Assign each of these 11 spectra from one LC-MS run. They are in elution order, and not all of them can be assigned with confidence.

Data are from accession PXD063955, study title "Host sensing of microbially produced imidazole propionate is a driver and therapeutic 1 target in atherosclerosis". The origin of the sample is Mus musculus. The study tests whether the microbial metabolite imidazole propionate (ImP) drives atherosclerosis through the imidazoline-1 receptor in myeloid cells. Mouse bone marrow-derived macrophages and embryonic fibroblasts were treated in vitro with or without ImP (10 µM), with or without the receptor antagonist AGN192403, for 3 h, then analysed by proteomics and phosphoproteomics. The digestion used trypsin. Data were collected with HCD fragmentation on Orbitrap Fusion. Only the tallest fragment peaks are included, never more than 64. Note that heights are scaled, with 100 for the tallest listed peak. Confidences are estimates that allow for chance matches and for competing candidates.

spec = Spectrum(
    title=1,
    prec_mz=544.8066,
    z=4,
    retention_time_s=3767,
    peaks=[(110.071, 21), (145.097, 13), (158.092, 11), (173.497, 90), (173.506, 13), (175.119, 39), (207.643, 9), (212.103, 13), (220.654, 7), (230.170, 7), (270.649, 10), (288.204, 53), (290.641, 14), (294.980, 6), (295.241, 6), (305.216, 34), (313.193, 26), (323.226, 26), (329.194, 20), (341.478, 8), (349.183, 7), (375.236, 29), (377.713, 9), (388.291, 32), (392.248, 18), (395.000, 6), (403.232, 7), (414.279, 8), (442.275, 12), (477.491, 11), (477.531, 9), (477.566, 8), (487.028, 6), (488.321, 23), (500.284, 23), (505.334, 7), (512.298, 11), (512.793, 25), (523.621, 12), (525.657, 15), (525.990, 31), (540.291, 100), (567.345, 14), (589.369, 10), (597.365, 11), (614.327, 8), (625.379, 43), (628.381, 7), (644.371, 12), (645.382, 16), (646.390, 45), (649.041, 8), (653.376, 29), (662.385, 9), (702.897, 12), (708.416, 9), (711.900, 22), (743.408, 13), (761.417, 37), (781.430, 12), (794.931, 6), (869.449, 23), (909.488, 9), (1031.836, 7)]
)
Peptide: TARPNITDNK[+304.2071]DGTITVR, probability 0.99
Modifications: a TMTpro tag on K10 | Bonds covered: 12 of 16 | Protein match: Filamin-C (Flnc, Q8VHX6) | Neutral mass: 2175.197 Da | Order not shown by the fragments: T1-R3, P4-N5, T15-V16
Peak assignments: a2 145.097, y1-NH3 158.092, y1 175.119, b5²⁺ 270.649, intact tag 305.216, b3 329.194, y3 375.236, b7²⁺ 377.713, y4 488.321, a5 512.298, b5 540.291, y5 589.369, y8²⁺ 597.365, a6 625.379, y6-H2O 628.381, y9-H2O²⁺ 645.382, y6 646.390, b6 653.376, int. DNK[+304.2071] 662.385, y10-H2O²⁺ 702.897, y10²⁺ 711.900, y7-H2O 743.408, y7 761.417, b8 869.449

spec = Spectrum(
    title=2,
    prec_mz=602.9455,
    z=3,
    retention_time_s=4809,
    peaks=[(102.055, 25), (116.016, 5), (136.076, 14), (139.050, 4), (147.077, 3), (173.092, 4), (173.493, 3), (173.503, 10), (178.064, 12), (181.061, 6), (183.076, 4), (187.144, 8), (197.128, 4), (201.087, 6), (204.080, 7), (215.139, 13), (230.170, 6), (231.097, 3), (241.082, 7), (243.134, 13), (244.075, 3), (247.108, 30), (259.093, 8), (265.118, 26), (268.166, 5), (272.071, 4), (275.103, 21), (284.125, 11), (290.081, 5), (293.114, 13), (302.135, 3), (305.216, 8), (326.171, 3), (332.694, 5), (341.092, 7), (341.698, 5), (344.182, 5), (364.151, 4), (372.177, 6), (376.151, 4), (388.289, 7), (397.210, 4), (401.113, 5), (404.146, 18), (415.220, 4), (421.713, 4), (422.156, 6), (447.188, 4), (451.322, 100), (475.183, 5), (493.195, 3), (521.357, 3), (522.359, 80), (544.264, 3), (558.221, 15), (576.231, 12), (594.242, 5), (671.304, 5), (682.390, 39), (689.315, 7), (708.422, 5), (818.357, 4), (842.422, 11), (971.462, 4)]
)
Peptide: EYEATLEEC[+57.0215]C[+57.0215]AK[+304.2071], probability 0.99
Modifications: carbamidomethylation on C9, carbamidomethylation on C10 and a TMTpro tag on K12 | Bonds covered: 9 of 11 | Protein match: Albumin (ALB, P02769) | Neutral mass: 1805.815 Da | Order not shown by the fragments: E1-Y2, L6-E7
Peak assignments: a1 102.055, Y immonium 136.076, int. AT 173.092, int. EA-H2O 183.076, int. TL-CO 187.144, int. TL-H2O 197.128, int. EA 201.087, int. TL 215.139, int. EE-CO 231.097, int. EE-H2O 241.082, int. LE 243.134, int. EE 259.093, a2 265.118, int. EC[+57.0215]-H2O 272.071, b2-H2O 275.103, int. EAT-H2O 284.125, int. EC[+57.0215] 290.081, b2 293.114, int. EAT 302.135, intact tag 305.216, int. TLE-H2O 326.171, y3²⁺ 341.698, int. TLE 344.182, int. YEA 364.151, int. LEE 372.177, b3-H2O 404.146, int. EATL 415.220, y4²⁺ 421.713, b3 422.156, y1 451.322, b4-H2O 475.183, b4 493.195, y2 522.359, b5-H2O 576.231, b5 594.242, y3 682.390, b6-H2O 689.315, b7-H2O 818.357, y4 842.422, y5 971.462

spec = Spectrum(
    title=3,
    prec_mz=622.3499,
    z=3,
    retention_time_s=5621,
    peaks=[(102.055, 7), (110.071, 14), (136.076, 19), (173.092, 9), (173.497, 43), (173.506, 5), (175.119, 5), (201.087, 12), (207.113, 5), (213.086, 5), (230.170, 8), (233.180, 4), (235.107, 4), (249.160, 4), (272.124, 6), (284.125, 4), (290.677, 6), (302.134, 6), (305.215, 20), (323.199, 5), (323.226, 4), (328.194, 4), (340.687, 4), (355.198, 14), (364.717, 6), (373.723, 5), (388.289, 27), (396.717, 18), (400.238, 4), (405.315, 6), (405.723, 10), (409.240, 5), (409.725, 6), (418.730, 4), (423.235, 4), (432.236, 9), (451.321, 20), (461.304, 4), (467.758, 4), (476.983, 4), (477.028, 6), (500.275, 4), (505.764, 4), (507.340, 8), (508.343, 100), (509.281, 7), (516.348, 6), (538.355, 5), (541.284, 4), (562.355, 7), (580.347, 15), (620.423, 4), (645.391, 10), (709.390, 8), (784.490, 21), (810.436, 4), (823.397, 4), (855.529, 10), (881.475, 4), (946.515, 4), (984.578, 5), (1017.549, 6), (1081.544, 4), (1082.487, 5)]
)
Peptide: M[+15.9949]K[+304.2071]ETAEAYLGK[+304.2071], probability 0.99
Modifications: oxidation on M1, a TMTpro tag on K2 and a TMTpro tag on K11 | Bonds covered: 8 of 10 | Protein match: Endoplasmic reticulum chaperone BiP (Hspa5, P20029) | Neutral mass: 1864.028 Da | Order not shown by the fragments: M1-K2, Y8-L9
Peak assignments: E immonium 102.055, Y immonium 136.076, int. TA 173.092, int. AE 201.087, int. AY-CO 207.113, int. AY 235.107, int. AEA 272.124, int. ETA-H2O 284.125, b2²⁺ 290.677, int. ETA 302.134, intact tag 305.215, b3²⁺ 355.198, b4-H2O²⁺ 396.717, b4²⁺ 405.723, b5-H2O²⁺ 432.236, y1 451.321, b6²⁺ 505.764, y2 508.343, b2-CH4SO 516.348, b7²⁺ 541.284, int. K[+304.2071]E 562.355, b2 580.347, b3-CH4SO 645.391, b3 709.390, y4 784.490, b4 810.436, y5 855.529, b5 881.475, b6-CH4SO 946.515, y6 984.578

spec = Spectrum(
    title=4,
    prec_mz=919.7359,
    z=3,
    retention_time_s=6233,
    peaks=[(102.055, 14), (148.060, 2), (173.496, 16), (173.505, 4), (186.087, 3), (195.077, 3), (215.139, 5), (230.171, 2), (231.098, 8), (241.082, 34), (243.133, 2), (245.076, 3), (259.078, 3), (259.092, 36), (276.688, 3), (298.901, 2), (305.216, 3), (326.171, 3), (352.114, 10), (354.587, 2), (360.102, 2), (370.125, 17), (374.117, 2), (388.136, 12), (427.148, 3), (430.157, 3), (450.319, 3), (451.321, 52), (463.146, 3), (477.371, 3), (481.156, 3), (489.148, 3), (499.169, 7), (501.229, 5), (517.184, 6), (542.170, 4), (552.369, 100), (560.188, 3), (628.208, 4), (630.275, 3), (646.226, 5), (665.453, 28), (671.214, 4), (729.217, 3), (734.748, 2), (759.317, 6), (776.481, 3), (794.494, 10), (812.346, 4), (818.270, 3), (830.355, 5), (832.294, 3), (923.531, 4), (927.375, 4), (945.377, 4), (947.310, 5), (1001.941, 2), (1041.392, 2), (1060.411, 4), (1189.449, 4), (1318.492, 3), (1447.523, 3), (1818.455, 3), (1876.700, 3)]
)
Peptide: ISDGQEEADDEEEEEEEEITK[+304.2071], probability 0.99
Modifications: a TMTpro tag on K21 | Bonds covered: 14 of 20 | Protein match: Protein canopy homolog 4 (Cnpy4, Q8BQ47) | Neutral mass: 2756.186 Da | Order not shown by the fragments: I1-Q5
Peak assignments: E immonium 102.055, int. GQ 186.087, int. IT 215.139, int. EE-CO 231.098, int. EE-H2O 241.082, int. EI 243.133, int. DE 245.076, int. EE 259.092, y2²⁺ 276.688, intact tag 305.216, int. DDE 360.102, int. EEE-H2O 370.125, int. DEE 374.117, int. EEE 388.136, int. DGQE 430.157, y1 451.321, int. DDEE 489.148, b5 501.229, y2 552.369, b6 630.275, y3 665.453, b7 759.317, y4-H2O 776.481, y4 794.494, b8-H2O 812.346, b8 830.355, y5 923.531, b9-H2O 927.375, b9 945.377, b10 1060.411, b11 1189.449, b12 1318.492, b13 1447.523

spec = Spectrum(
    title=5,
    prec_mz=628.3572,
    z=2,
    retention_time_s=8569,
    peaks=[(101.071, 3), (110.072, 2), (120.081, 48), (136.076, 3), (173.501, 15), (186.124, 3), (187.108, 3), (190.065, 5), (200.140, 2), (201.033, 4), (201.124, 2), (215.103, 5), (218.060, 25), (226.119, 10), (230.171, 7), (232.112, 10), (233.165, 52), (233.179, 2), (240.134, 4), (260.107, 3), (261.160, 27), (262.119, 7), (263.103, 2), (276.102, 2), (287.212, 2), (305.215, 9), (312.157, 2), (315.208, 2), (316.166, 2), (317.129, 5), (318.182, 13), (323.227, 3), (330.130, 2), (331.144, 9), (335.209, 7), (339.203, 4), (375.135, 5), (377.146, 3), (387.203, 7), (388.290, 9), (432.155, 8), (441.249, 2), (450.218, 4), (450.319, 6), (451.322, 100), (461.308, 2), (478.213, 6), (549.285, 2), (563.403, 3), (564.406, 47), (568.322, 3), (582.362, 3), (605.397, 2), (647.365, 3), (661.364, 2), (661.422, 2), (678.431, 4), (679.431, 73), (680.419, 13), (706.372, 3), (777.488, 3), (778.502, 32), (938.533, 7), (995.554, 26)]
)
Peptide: FLGC[+57.0215]VDIK[+304.2071], probability 0.99
Modifications: carbamidomethylation on C4 and a TMTpro tag on K8 | Bonds covered: 6 of 7 | Protein match: 26S proteasome non-ATPase regulatory subunit 13 (Psmd13, Q9WVJ2) | Neutral mass: 1254.700 Da | Order not shown by the fragments: F1-L2
Peak assignments: F immonium 120.081, int. VD-CO 187.108, int. GC[+57.0215]-CO 190.065, int. VD 215.103, int. GC[+57.0215] 218.060, int. C[+57.0215]V-CO 232.112, a2 233.165, int. C[+57.0215]V 260.107, b2 261.160, intact tag 305.215, int. GC[+57.0215]V 317.129, b3 318.182, int. LGC[+57.0215] 331.144, int. C[+57.0215]VD 375.135, int. GC[+57.0215]VD 432.155, a4 450.218, y1 451.322, b4 478.213, y2 564.406, y3-H2O 661.422, y3 679.431, y4 778.502, y5 938.533, y6 995.554

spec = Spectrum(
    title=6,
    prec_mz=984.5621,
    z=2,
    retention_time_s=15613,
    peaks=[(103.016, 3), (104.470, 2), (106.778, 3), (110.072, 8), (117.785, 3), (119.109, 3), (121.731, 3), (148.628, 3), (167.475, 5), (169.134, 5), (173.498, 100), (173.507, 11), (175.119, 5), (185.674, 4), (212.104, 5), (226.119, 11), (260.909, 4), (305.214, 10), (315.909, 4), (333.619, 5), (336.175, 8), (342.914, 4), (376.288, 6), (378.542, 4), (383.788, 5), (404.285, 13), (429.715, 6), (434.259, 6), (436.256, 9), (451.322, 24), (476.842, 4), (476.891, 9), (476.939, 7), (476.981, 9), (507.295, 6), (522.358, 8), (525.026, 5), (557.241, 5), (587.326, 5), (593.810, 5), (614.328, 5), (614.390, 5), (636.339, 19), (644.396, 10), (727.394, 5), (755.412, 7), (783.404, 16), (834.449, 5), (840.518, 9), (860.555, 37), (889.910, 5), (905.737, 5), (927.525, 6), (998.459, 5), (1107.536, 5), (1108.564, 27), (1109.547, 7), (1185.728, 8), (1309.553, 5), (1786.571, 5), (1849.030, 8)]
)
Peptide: [+304.2071]-MAEFPLDPQLAK[+304.2071], probability 0.99
Modifications: a TMTpro tag on the N-terminus and a TMTpro tag on K12 | Bonds covered: 7 of 11 | Protein match: ATP-dependent RNA helicase DHX15 (Dhx15, O35286) | Neutral mass: 1967.110 Da | Order not shown by the fragments: P5-D7, P8-L10
Peak assignments: intact tag 305.214, b1 436.256, y1 451.322, b2 507.295, y2 522.358, b3 636.339, a4 755.412, b4 783.404, y5 860.555, b7 1108.564, y8 1185.728

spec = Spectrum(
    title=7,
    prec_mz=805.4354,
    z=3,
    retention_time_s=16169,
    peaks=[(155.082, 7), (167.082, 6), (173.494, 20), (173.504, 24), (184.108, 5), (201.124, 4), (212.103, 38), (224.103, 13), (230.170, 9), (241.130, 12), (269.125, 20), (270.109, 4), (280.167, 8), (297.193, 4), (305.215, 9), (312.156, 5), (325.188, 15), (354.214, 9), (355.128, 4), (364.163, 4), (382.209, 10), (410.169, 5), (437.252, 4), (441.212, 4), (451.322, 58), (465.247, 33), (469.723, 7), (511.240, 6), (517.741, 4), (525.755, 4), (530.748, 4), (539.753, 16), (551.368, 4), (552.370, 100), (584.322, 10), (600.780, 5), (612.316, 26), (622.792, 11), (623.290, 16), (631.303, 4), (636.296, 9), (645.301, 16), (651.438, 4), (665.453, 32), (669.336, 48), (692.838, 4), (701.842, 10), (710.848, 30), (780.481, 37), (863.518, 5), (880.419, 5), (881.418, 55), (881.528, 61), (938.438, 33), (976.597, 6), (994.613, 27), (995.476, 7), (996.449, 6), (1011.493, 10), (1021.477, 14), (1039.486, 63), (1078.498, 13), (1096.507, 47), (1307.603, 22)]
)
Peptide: [+304.2071]-C[+57.0215]FGPDGTGPNILTDITK[+304.2071], probability 0.99
Modifications: a TMTpro tag on the N-terminus, carbamidomethylation on C1 and a TMTpro tag on K17 | Bonds covered: 14 of 16 | Protein match: Elongation factor 2 (Eef2, P58252) | Neutral mass: 2413.284 Da | Order not shown by the fragments: P4-D5, P9-N10
Peak assignments: int. GP 155.082, int. PN-CO 184.108, int. PN 212.103, int. GPN 269.125, int. GPD 270.109, intact tag 305.215, int. PNI 325.188, int. GPNI 382.209, a1 437.252, y1 451.322, b1 465.247, y2 552.370, a2 584.322, b2 612.316, y3 665.453, b3 669.336, y4 780.481, y5-H2O 863.518, b5 881.418, y5 881.528, b6 938.438, y6-H2O 976.597, y6 994.613, a7 1011.493, b7-H2O 1021.477, b7 1039.486, b8-H2O 1078.498, b8 1096.507, b10 1307.603

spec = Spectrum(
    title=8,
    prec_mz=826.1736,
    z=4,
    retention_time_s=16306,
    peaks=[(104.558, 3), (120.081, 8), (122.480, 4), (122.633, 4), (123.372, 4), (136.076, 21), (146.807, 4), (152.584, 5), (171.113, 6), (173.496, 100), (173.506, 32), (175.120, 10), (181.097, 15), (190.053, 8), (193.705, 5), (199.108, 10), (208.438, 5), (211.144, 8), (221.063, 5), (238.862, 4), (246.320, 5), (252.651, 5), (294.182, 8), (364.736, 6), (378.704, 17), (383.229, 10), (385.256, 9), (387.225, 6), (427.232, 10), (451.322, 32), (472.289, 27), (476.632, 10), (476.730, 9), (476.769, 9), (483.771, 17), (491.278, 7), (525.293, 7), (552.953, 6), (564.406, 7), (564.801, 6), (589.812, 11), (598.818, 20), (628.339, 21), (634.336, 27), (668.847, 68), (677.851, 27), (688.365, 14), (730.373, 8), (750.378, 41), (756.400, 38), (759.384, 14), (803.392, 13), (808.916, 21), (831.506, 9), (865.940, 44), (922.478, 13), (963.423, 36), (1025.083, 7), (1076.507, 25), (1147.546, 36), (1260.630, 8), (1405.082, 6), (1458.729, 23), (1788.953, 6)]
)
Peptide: [+304.2071]-ADHQPLTEASYVNLPTIALC[+57.0215]N[+0.9840]TDSPLR, probability 0.99
Modifications: a TMTpro tag on the N-terminus, carbamidomethylation on C20 and deamidation on N21 | Bonds covered: 21 of 26 | Protein match: Small ribosomal subunit protein uS2 (Rpsa, P14206) | Neutral mass: 3300.665 Da | Order not shown by the fragments: A1-D2, T7-E8, P15-T16, T22-D23, P25-L26
Peak assignments: Y immonium 136.076, int. PT-CO 171.113, y1 175.120, int. PT-H2O 181.097, int. PT 199.108, int. PL 211.144, b4²⁺ 378.704, int. PTIA 383.229, y3 385.256, b5²⁺ 427.232, y4 472.289, b6²⁺ 483.771, b2 491.278, b7-H2O²⁺ 525.293, b8-H2O²⁺ 589.812, b8²⁺ 598.818, b3 628.339, b9²⁺ 634.336, b10-H2O²⁺ 668.847, b10²⁺ 677.851, y6 688.365, b11-H2O²⁺ 750.378, b4 756.400, b11²⁺ 759.384, y7 803.392, b12²⁺ 808.916, b13²⁺ 865.940, b14²⁺ 922.478, y8 963.423, y9 1076.507, y10 1147.546, y11 1260.630, y13 1458.729

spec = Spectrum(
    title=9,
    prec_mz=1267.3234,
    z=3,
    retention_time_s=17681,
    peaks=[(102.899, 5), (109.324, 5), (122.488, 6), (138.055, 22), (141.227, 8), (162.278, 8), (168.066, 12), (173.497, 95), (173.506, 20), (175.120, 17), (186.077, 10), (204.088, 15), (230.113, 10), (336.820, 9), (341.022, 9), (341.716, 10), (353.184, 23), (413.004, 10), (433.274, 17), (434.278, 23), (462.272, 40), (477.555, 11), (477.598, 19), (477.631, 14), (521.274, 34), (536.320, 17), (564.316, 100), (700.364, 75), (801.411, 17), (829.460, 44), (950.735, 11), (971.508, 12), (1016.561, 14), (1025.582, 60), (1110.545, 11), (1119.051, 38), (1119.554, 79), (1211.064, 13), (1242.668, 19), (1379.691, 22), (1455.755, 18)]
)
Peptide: [+304.2071]-GAMPPAPVPP[+15.9949]GTPAPPGPATMMPDGTLGLTPPTTER selected as M+2, probability 0.60; else [+304.2071]-GAMPPAPVPPGTPAPPGPATMM[+15.9949]PDGTLGLTPPTTER selected as M+2, probability 0.05; else [+304.2071]-GAMPPAPVPPGTPAPPGPATM[+15.9949]MPDGTLGLTPPTTER selected as M+2, probability 0.05; else [+304.2071]-GAMPPAPVPPGTPAPP[+15.9949]GPATMMPDGTLGLTPPTTER selected as M+2, probability 0.05
Neutral mass: 3798.948 Da (M+2 peak)
Peak assignments (top candidate): y1 175.120, b2 433.274, int. PPAPV 462.272, int. PPGPAT 521.274, a3 536.320, b3 564.316, y6 700.364, y7 801.411, b6 829.460, y9 971.508, b8 1025.582, y22-NH3²⁺ 1110.545, y22²⁺ 1119.051, y22²⁺ isotope 1119.554, y12 1242.668

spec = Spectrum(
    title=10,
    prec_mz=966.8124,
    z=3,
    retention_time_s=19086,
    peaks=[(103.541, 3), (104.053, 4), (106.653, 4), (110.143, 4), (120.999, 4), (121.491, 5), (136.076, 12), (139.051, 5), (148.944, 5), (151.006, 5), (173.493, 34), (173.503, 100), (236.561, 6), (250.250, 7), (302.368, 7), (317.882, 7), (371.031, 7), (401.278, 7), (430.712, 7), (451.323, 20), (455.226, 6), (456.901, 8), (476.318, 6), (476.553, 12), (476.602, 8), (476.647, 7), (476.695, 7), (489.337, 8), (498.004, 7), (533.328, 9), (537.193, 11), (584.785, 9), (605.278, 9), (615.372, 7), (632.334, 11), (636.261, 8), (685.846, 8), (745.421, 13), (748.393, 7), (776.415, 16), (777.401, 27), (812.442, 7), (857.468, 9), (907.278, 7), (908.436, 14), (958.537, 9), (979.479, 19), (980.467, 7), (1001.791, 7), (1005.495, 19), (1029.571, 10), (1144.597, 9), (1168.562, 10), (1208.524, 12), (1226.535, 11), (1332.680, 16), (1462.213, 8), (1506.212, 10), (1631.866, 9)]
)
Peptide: [+304.2071]-LN[+0.9840]EDMAC[+57.0215]SVAGITSDANVLTNELR, probability 0.90
Modifications: a TMTpro tag on the N-terminus, deamidation on N2 and carbamidomethylation on C7 | Bonds covered: 11 of 23 | Protein match: Proteasome subunit alpha type-4 (Psma4, Q9R1P0) | Neutral mass: 2897.415 Da | Order not shown by the fragments: L1-N2, E3-D4, C7-S8, V9-I12, T13-S14, N17-V18, T20-R24
Peak assignments: M immonium 104.053, b2 533.328, y5 632.334, y6 745.421, b4 777.401, b5 908.436, y8 958.537, b6 979.479, y9 1029.571, y10 1144.597, b8-H2O 1208.524, b8 1226.535, y12 1332.680

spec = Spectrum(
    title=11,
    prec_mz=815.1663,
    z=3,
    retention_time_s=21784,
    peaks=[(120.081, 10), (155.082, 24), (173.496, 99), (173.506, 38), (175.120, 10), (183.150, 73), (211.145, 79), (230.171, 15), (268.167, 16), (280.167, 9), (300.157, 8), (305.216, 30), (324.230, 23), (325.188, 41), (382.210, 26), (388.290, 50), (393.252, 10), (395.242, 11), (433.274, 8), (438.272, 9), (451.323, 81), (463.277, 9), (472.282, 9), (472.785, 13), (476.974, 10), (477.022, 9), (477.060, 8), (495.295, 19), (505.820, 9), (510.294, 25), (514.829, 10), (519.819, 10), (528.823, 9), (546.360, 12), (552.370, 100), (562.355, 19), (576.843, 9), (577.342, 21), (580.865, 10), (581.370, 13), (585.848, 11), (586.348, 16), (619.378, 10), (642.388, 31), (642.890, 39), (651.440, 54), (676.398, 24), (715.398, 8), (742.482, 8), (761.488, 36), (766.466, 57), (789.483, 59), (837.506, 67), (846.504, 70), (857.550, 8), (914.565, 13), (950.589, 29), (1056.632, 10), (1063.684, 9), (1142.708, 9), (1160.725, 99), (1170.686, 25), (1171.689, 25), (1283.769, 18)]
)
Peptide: K[+304.2071]EGGLGPLNIPLLADVTK[+304.2071], probability 0.99
Modifications: a TMTpro tag on K1 and a TMTpro tag on K18 | Bonds covered: 15 of 17 | Protein match: Peroxiredoxin-2 (Prdx2, Q61171) | Neutral mass: 2442.477 Da | Order not shown by the fragments: K1-E2, P11-L12
Peak assignments: int. GP 155.082, int. PL-CO 183.150, int. PL 211.145, int. LGP 268.167, int. LAD 300.157, intact tag 305.216, int. IPL 324.230, int. PLN 325.188, int. GPLN 382.210, b5²⁺ 395.242, int. PLNI 438.272, y1 451.323, b7-H2O²⁺ 463.277, b7²⁺ 472.282, int. PLLAD 510.294, b8-H2O²⁺ 519.819, b8²⁺ 528.823, y2 552.370, b2 562.355, b9-H2O²⁺ 576.843, y8²⁺ 580.865, y8²⁺ isotope 581.370, b9²⁺ 585.848, b3 619.378, b10²⁺ 642.388, b10²⁺ isotope 642.890, y3 651.440, b4 676.398, a5 761.488, y4 766.466, b5 789.483, y5 837.506, b6 846.504, y6 950.589, y8-H2O 1142.708, y8 1160.725, b9 1170.686, b9 isotope 1171.689, b10 1283.769